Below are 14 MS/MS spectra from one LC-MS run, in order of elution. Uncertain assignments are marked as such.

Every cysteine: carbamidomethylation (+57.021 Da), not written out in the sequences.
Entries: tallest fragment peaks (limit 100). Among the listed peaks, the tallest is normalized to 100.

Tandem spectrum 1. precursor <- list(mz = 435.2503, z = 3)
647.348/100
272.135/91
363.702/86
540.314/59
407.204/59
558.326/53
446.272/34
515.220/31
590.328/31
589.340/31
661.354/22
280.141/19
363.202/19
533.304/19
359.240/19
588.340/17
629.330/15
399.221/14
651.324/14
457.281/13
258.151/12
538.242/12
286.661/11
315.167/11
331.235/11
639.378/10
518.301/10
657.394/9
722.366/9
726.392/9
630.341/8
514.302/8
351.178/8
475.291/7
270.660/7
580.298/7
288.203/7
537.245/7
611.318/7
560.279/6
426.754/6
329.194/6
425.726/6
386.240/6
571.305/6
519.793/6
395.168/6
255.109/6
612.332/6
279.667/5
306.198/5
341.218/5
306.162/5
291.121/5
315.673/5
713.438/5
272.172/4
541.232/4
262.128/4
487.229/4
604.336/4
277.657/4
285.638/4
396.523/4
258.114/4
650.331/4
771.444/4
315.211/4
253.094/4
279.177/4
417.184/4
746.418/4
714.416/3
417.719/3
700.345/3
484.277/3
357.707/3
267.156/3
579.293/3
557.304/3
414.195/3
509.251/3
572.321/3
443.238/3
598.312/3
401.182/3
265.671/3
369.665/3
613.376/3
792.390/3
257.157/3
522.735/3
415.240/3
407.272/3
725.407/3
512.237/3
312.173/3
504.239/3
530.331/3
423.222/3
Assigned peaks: 359.240 (y3 +LAR); 446.272 (y4 +S); 533.304 (y5 +S); 267.156 (y5^2+); 590.328 (y6 +G); 647.348 (y7 +G); 746.418 (y8 +V); 386.240 (b4); 457.281 (b5 +A); 558.326 (b6 +T); 279.667 (b6^2+); 657.394 (b7 +V); 714.416 (b8 +G); 357.707 (b8^2+); 771.444 (b9 +G); 258.151 (y5-H2O^2+); 572.321 (y6-H2O); 286.661 (y6-H2O^2+); 629.330 (y7-H2O); 540.314 (b6-H2O); 270.660 (b6-H2O^2+); 639.378 (b7-H2O); 530.331 (a6); 315.167 (internal-TVGG)
Best candidate: AAK[+14.0157]TATVGGSSLAR
Certainty: highly likely
Modified residues: methylation on K3; Bond coverage: 8 of 13; Protein's organism: Myxococcus xanthus

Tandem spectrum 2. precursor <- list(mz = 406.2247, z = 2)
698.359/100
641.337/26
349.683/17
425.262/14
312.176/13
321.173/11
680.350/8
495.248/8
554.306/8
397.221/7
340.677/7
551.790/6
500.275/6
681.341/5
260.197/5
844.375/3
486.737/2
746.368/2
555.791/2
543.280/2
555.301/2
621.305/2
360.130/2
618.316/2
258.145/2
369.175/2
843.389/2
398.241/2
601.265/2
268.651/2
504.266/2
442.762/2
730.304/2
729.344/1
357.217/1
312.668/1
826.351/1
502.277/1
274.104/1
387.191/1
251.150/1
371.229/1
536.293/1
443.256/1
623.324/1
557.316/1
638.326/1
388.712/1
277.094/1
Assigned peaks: 312.176 (y2 +HR); 425.262 (y3 +L); 554.306 (y4 +E); 641.337 (y5 +S); 321.173 (y5^2+); 698.359 (y6 +G); 349.683 (y6^2+); 258.145 (b3 +IGS); 387.191 (b4 +E); 500.275 (b5 +L); 536.293 (y4-H2O); 268.651 (y4-H2O^2+); 623.324 (y5-H2O); 680.350 (y6-H2O); 340.677 (y6-H2O^2+); 369.175 (b4-H2O); 397.221 (precursor-H2O^2+); 251.150 (internal-LH); 274.104 (internal-GSE)
Best candidate: IGSELHR
Certainty: almost certain
Modified residues: none; Bond coverage: 5 of 6; Protein's organism: Myxococcus xanthus; Termini: one end was not made by the enzyme

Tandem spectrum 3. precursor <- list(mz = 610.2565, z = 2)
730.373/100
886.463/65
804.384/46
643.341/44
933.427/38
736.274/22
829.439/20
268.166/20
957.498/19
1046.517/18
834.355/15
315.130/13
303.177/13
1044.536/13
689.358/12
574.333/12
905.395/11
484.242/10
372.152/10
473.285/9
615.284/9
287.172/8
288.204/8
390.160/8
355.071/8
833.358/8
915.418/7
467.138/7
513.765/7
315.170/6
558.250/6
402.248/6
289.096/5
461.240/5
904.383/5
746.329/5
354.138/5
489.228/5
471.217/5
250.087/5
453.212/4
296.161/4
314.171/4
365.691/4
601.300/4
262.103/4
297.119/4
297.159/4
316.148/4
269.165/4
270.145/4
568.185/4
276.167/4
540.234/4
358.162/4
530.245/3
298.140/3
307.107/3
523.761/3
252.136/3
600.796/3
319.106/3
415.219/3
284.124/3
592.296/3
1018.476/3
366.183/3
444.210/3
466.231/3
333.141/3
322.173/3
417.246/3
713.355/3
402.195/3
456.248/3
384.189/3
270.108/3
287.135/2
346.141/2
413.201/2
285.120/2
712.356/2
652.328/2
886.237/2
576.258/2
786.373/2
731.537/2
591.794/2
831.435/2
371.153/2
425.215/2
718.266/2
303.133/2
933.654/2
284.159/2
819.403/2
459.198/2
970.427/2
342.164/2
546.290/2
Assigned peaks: 250.087 (y2 +AC); 307.107 (y3 +G); 467.138 (y4 +C); 568.185 (y5 +T); 736.274 (y7 +PA); 316.148 (b3 +ISD); 413.201 (b4 +P); 484.242 (b5 +A); 652.328 (b7 +PA); 970.427 (b10 +TCG); 289.096 (y3-H2O); 718.266 (y7-H2O); 298.140 (b3-H2O); 466.231 (b5-H2O); 456.248 (a5)
Best candidate: ISDPAPATCGAC
Certainty: highly likely
Modified residues: only the fixed ones; Bond coverage: 7 of 11; Protein's organism: Myxococcus xanthus; Termini: one end was not made by the enzyme

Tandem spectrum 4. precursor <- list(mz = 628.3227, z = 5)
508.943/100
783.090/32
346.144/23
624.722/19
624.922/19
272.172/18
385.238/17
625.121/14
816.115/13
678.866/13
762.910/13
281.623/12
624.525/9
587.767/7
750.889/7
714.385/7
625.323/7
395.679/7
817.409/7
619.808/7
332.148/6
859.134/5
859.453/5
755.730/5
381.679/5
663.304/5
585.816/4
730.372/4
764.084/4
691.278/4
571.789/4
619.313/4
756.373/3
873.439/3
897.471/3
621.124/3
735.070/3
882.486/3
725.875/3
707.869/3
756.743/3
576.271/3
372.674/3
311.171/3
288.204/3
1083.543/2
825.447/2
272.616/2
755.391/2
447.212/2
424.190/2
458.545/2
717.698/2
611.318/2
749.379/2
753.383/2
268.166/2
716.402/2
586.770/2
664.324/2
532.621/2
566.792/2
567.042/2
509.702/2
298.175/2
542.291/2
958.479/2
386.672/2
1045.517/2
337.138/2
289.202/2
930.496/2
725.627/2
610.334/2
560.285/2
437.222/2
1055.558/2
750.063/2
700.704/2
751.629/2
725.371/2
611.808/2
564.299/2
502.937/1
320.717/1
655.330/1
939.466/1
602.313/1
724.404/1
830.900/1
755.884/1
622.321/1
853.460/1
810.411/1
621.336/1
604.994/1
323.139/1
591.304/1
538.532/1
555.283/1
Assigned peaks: 576.271 (y5); 663.304 (y6 +S); 873.439 (y8 +PL); 437.222 (y8^2+); 882.486 (y16^2+); 735.070 (y20^3+); 764.084 (y21^3+ +S); 783.090 (y22^3+ +G); 816.115 (y23^3+ +V); 859.134 (y24^3+ +E); 897.471 (y25^3+ +D); 447.212 (b4); 281.623 (b5^2+ +D); 691.278 (b6 +E); 346.144 (b6^2+); 395.679 (b7^2+ +V); 424.190 (b8^2+ +G); 458.545 (b13^3+); 717.698 (b20^3+); 755.391 (b21^3+ +I); 825.447 (b23^3+ +PL); 272.616 (b5-H2O^2+); 337.138 (b6-H2O^2+); 386.672 (b7-H2O^2+); 624.525 (precursor-H2O^5+); 624.722 (precursor-NH3^5+); 298.175 (internal-PVT); 624.922 (precursor-NH3^5+ M+1); 625.121 (precursor-NH3^5+ M+2); 625.323 (precursor-NH3^5+ M+3); 755.730 (b21^3+ M+1)
Best candidate: HTAHDEVGSGPERPVTRPQVIPLSSGQER picked at isotope +1
Certainty: about even

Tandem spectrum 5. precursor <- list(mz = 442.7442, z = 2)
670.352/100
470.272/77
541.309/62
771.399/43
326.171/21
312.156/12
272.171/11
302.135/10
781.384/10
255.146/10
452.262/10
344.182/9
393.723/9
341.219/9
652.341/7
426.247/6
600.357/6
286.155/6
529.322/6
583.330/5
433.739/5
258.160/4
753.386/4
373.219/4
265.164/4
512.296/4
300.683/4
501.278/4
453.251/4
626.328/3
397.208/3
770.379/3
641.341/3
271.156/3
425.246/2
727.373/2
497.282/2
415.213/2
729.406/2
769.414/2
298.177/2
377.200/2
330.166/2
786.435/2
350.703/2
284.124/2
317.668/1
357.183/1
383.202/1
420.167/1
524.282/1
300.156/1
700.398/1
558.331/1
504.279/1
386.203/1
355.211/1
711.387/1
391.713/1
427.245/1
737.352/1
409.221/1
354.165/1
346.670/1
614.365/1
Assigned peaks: 272.171 (y2 +PR); 373.219 (y3 +T); 470.272 (y4 +P); 541.309 (y5 +A); 271.156 (y5^2+); 670.352 (y6 +E); 771.399 (y7 +T); 386.203 (y7^2+); 344.182 (b3 +LTE); 255.146 (y2-NH3); 355.211 (y3-H2O); 452.262 (y4-H2O); 524.282 (y5-NH3); 652.341 (y6-H2O); 753.386 (y7-H2O); 377.200 (y7-H2O^2+); 326.171 (b3-H2O); 397.208 (b4-H2O); 433.739 (precursor-H2O^2+); 284.124 (internal-TEA-H2O); 302.135 (internal-TEA)
Best candidate: LTEAPTPR
Certainty: almost certain
Modified residues: none; Bond coverage: 6 of 7; Protein's organism: Myxococcus xanthus; Termini: one end was not made by the enzyme

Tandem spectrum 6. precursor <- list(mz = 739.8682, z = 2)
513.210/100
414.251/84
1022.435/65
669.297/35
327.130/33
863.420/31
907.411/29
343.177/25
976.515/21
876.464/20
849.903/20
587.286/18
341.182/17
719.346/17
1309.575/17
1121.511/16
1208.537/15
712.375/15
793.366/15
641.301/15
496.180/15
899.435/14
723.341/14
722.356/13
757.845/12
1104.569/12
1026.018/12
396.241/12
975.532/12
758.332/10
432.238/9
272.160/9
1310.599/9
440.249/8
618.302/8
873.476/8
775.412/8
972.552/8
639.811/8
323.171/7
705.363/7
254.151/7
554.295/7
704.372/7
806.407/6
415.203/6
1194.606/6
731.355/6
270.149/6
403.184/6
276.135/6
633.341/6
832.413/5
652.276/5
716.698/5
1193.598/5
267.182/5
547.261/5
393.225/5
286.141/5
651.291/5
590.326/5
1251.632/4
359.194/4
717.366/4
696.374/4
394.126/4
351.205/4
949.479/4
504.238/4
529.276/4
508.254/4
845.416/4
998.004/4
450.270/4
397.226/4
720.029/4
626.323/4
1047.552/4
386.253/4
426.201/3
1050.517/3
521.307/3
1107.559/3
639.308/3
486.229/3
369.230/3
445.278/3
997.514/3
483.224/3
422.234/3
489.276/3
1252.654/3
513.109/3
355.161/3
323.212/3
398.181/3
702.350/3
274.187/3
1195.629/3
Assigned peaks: 445.278 (y5); 633.341 (y7 +GM); 704.372 (y8 +A); 775.412 (y9 +A); 876.464 (y10 +T); 975.532 (y11 +V); 1193.598 (y13 +SM); 286.141 (b3 +GEV); 702.350 (y15-H2O^2+); 355.161 (b4-H2O); 731.355 (precursor-NH3^2+); 1194.606 (y13 M+1)
Best candidate: GEVSMVTAAGMGAGIK
Certainty: more likely than not

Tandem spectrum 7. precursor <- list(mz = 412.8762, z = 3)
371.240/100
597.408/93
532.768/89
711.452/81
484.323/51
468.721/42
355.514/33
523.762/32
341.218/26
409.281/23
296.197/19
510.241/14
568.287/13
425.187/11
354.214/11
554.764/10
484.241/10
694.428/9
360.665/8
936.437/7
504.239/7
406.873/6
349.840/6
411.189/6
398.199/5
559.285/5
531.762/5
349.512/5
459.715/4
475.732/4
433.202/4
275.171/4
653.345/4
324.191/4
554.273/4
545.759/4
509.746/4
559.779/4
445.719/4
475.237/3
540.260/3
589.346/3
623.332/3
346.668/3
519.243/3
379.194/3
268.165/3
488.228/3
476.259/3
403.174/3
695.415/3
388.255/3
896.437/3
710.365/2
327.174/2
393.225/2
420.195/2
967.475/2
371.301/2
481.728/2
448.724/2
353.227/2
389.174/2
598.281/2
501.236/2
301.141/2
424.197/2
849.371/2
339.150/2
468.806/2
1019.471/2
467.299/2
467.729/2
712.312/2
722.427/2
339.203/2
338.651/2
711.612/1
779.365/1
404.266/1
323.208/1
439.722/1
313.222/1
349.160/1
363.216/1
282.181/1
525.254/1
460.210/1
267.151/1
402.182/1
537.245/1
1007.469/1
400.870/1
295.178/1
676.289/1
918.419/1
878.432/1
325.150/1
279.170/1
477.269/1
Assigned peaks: 275.171 (y3 +GAK); 388.255 (y4 +L); 896.437 (y8); 448.724 (y8^2+); 967.475 (y9 +A); 484.241 (y9^2+); 532.768 (y10^2+ +P); 355.514 (y10^3+); 568.287 (y11^2+ +A); 379.194 (y11^3+); 849.371 (b8); 1019.471 (b10 +LG); 779.365 (y7-H2O); 878.432 (y8-H2O); 439.722 (y8-H2O^2+); 475.237 (y9-H2O^2+); 475.732 (y9-NH3^2+); 523.762 (y10-H2O^2+); 559.285 (y11-H2O^2+); 559.779 (y11-NH3^2+); 406.873 (precursor-H2O^3+); 268.165 (internal-PAV); 339.203 (internal-APAV)
Best candidate: TAPAVLEELGAK plus a calcium ion in place of two protons (+37.947 Da), site not determined
Certainty: highly likely
Protein's organism: Myxococcus xanthus

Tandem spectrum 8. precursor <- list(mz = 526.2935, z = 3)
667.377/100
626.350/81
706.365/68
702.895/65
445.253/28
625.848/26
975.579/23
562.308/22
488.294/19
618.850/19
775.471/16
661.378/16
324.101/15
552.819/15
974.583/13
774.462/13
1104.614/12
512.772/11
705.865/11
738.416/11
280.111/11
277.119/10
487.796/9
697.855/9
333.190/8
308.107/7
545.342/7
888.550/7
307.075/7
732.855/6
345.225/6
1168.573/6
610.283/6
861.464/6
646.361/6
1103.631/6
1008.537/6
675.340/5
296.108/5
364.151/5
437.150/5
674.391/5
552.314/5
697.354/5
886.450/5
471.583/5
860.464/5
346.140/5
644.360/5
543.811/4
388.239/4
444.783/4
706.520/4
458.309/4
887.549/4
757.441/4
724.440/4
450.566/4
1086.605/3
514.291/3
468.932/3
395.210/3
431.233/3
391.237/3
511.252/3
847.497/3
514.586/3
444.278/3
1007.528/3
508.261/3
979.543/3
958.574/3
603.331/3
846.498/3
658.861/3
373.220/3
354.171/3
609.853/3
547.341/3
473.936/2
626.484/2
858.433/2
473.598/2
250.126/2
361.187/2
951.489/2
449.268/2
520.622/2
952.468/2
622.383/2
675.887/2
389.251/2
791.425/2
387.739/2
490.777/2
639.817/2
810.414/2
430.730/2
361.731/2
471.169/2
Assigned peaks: 345.225 (y3 +VAR); 458.309 (y4 +I); 545.342 (y5 +S); 512.772 (y10^2+); 562.308 (y11^2+ +V); 618.850 (y12^2+ +L); 667.377 (y13^2+ +P); 445.253 (y13^3+); 702.895 (y14^2+ +A); 468.932 (y14^3+); 738.416 (y15^2+ +A); 658.861 (y13-NH3^2+); 520.622 (precursor-NH3^3+)
Best candidate: TAAPLVGTGIESIVAR and a sodium ion in place of a proton (+21.982 Da), position not fixed by the fragments
Certainty: highly likely
Protein's organism: Myxococcus xanthus

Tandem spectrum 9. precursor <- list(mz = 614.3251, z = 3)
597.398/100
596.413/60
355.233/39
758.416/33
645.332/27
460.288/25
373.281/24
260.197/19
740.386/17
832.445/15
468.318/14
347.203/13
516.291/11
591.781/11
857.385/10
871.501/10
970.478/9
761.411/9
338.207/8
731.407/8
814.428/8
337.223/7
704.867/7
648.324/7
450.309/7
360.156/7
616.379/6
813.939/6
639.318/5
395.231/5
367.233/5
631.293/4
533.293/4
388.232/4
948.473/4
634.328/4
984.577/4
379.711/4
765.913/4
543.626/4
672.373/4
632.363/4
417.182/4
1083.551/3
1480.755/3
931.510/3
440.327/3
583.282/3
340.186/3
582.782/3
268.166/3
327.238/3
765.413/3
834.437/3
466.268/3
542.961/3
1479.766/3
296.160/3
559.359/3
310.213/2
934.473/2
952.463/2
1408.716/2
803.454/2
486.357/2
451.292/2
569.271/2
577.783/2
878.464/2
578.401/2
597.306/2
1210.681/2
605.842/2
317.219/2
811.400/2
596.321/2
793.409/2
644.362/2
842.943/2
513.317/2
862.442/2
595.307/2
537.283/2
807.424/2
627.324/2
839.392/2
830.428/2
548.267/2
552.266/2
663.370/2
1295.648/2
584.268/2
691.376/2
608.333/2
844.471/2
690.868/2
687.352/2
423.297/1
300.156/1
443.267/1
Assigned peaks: 388.232 (y3 +NVR); 516.291 (y4 +Q); 645.332 (y5 +E); 758.416 (y6 +L); 379.711 (y6^2+); 871.501 (y7 +I); 984.577 (y8 +L); 1210.681 (y10 +PE); 605.842 (y10^2+); 631.293 (b6); 857.385 (b8 +PE); 970.478 (b9 +L); 1083.551 (b10 +I); 627.324 (y5-H2O); 862.442 (y15-H2O^2+); 839.392 (b8-H2O); 952.463 (b9-H2O); 608.333 (precursor-H2O^3+)
Best candidate: VSSIEDPELILEQNVR
Certainty: highly likely
Modified residues: none; Bond coverage: 7 of 15; Protein's organism: Myxococcus xanthus; Termini: one end was not made by the enzyme

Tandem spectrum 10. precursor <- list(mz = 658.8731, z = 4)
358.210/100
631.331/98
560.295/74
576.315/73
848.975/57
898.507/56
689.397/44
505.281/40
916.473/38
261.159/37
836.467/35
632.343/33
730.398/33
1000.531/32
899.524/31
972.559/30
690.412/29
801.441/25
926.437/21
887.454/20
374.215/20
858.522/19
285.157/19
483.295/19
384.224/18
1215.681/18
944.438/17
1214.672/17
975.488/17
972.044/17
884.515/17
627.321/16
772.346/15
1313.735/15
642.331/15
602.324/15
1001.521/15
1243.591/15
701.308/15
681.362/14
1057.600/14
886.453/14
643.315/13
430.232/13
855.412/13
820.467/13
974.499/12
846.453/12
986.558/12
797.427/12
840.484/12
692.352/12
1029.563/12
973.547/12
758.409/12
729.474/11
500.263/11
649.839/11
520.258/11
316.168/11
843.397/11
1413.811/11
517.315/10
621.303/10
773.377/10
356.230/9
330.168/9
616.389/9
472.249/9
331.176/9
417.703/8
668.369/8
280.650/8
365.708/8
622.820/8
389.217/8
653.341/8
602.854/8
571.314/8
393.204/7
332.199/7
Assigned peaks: 261.159 (y3 +GGK); 358.210 (y4 +P); 505.281 (y5 +F); 576.315 (y6 +A); 689.397 (y7 +L); 836.467 (y8 +F); 285.157 (b3 +VGQ); 384.224 (b4 +V); 483.295 (b5 +V); 690.412 (b13^2+); 820.467 (b15^2+ +PY); 848.975 (b16^2+ +G); 898.507 (b17^2+ +V); 972.044 (b18^2+ +F); 1214.672 (b23^2+); 356.230 (a4); 316.168 (internal-AFP); 332.199 (internal-FLA)
Best candidate: VGQVVVGKVDRIEPYGVFLAFPGGK picked at isotope +1
Certainty: almost certain
Modified residues: none; Bond coverage: 13 of 24; Protein's organism: Myxococcus xanthus

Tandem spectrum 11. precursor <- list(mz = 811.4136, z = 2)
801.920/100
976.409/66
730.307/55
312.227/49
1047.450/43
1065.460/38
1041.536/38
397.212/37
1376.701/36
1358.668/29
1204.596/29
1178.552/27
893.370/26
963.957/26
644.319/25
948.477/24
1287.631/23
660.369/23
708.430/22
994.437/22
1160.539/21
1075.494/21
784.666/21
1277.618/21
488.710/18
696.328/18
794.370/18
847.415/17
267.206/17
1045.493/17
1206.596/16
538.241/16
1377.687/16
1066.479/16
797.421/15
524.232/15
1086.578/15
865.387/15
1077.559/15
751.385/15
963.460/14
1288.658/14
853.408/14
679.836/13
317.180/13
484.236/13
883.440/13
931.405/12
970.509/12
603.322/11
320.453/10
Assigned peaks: 317.180 (y3 +ALN); 696.328 (y6 +DYT); 312.227 (b3 +IVV); 708.430 (b7); 1041.536 (b10 +SMD); 1204.596 (b11 +Y); 1376.701 (b13 +TA); 1287.631 (b12-H2O); 1358.668 (b13-H2O); 397.212 (internal-PLGE)
Best candidate: IVVPLGESMDYTALN
Certainty: almost certain
Modified residues: none; Bond coverage: 7 of 14; Protein's organism: Myxococcus xanthus; Termini: one end was not made by the enzyme

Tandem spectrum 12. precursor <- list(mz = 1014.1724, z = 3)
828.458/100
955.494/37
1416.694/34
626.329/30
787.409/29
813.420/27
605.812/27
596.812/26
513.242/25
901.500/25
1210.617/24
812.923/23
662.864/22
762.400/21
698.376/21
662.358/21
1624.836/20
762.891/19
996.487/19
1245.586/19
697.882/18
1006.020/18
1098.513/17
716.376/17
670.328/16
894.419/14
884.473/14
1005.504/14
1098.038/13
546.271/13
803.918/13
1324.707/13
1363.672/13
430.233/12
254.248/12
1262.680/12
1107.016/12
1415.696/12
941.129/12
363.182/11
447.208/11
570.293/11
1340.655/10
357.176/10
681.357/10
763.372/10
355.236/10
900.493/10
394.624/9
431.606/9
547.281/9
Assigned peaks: 828.458 (y8); 1416.694 (y14); 716.376 (b6); 787.409 (b7 +A); 884.473 (b8 +P); 955.494 (b9 +A); 570.293 (b11^2+ +PS); 1210.617 (b12 +A); 605.812 (b12^2+); 662.358 (b13^2+ +I); 697.882 (b14^2+ +A); 762.400 (b15^2+ +E); 1624.836 (b16 +T); 812.923 (b16^2+); 1107.016 (b22^2+); 1245.586 (y12-NH3); 698.376 (b6-H2O); 596.812 (b12-H2O^2+); 803.918 (b16-H2O^2+); 1098.038 (b22-H2O^2+); 1098.513 (b22-NH3^2+); 626.329 (internal-PPFGNL); 662.864 (b13^2+ M+1); 813.420 (b16^2+ M+1)
Best candidate: APYRVEAPAPSAIAETPGSESMPPFGNLAL
Certainty: highly likely
Modified residues: none; Bond coverage: 11 of 29; Protein's organism: Myxococcus xanthus; Termini: one end was not made by the enzyme

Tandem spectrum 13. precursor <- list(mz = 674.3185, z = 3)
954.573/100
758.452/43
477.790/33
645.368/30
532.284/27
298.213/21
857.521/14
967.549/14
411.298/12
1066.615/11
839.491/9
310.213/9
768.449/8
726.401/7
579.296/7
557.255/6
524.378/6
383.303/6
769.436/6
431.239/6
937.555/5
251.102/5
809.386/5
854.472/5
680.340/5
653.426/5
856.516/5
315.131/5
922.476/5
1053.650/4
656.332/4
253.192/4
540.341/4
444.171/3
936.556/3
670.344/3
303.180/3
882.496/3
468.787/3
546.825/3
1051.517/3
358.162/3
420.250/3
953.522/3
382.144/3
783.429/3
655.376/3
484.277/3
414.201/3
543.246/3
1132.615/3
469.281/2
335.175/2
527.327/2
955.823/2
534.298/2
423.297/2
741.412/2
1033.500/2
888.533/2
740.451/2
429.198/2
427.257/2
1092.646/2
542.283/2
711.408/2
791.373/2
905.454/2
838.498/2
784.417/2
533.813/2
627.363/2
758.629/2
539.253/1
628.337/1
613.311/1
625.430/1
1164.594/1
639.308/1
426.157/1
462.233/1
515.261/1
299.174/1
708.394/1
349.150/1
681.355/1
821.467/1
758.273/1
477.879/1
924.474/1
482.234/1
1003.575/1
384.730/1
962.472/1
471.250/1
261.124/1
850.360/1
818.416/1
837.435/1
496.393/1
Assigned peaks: 335.175 (y3 +MGK); 482.234 (y4 +F); 579.296 (y5 +P); 680.340 (y6 +T); 809.386 (y7 +E); 922.476 (y8 +L); 1051.517 (y9 +E); 1164.594 (y10 +L); 656.332 (y11^2+ +F); 251.102 (b2 +SY); 382.144 (b3 +M); 791.373 (y7-H2O); 905.454 (y8-NH3); 1033.500 (y9-H2O)
Best candidate: SYMVGN[+0.9840]GFLELETPFMGK
Certainty: highly likely
Modified residues: deamidation on N6; Bond coverage: 11 of 17; Protein's organism: Myxococcus xanthus

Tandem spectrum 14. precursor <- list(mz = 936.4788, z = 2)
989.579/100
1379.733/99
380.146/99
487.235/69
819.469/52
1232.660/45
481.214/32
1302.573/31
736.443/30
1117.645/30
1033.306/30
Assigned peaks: 819.469 (y7); 989.579 (y9 +GL); 1117.645 (y10 +Q); 1232.660 (y11 +D); 1379.733 (y12 +F); 380.146 (b3 +SEY)
Best candidate: SEYIFDQGLGDLFVIR
Certainty: highly likely
Modified residues: none; Bond coverage: 6 of 15; Protein's organism: Myxococcus xanthus; Termini: one end was not made by the enzyme

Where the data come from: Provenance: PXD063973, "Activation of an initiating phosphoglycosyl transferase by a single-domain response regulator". Sample species: Myxococcus xanthus DK 1622. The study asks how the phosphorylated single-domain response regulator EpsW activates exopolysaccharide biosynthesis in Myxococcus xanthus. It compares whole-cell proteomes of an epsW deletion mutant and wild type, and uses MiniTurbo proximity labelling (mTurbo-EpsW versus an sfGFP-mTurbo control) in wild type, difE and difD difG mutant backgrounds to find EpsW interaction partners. Experimental condition: strain: DK1622 background; material: cells. Proteolysis was carried out with trypsin. The fragmentation method was HCD, and the measurements were made on Orbitrap Exploris 480.